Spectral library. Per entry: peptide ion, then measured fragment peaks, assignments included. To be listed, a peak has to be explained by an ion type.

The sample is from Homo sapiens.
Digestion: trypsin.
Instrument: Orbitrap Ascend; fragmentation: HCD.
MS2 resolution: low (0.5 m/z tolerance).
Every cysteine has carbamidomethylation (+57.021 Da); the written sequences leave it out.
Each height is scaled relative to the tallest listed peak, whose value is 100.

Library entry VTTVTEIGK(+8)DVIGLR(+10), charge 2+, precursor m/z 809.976
```text
#1 185.11 : 20 y1
#2 284.10 : 45 b3-H2O
#3 567.38 : 30 y5
#4 682.48 : 19 y6
#5 709.89 : 37 y13(2+)
#6 760.56 : 24 y14(2+)
#7 801.19 : 100 parent-H2O(2+)
#8 818.58 : 18 y7
#9 875.65 : 82 y8
#10 988.71 : 61 y9
#11 1117.74 : 35 y10
#12 1218.79 : 88 y11
```
Probability: 0.99